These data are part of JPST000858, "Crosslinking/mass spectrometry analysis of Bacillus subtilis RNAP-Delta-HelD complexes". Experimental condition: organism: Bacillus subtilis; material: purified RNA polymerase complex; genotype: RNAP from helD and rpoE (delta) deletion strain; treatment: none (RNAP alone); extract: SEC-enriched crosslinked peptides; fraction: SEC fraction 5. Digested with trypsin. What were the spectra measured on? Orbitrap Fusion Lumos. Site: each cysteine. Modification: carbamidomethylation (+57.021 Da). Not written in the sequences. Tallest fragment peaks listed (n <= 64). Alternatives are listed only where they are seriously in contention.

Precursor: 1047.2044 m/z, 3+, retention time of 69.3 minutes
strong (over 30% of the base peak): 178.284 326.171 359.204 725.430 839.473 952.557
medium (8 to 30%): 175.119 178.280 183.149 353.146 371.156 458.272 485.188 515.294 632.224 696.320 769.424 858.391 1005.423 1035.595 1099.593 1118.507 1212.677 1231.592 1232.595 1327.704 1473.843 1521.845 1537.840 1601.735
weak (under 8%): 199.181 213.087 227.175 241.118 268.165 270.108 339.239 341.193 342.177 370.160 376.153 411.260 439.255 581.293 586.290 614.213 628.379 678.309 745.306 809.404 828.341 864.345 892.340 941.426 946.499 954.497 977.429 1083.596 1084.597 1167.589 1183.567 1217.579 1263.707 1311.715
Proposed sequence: IVPEEDMSYLPDGRPIDIM[Oxidation]LNPLGVPSR (prob. 90%)
Modifications: oxidation on M19; Chemical formula: C138H223N35O44S2; Precursor error: +5.9 ppm; Bond coverage: 13 of 27; Neutral mass: 3138.591 Da; Stretches of unproven order: I1-E4, E5-R14, P15-I16, P26-S27
Ion assignments: y1 at 175.119; y3 at 359.204; y4 at 458.272; y5 at 515.294; y6 at 628.379; y7 at 725.430; y8 at 839.473; y9 at 952.557; y10 at 1099.593; y11 at 1212.677; y12 at 1327.704; y14 at 1537.840; y14++ at 769.424; b4 at 439.255; y3-H2O at 341.193; y3-NH3 at 342.177; y10-CH4SO at 1035.595; y12-CH4SO at 1263.707; y14-CH4SO at 1473.843; a4 at 411.260; internal-PD at 213.087; internal-PLG at 268.165; internal-PDG at 270.108; internal-VPE at 326.171; internal-DIM[Oxidation] at 376.153; internal-PIDIM[Oxidation] at 586.290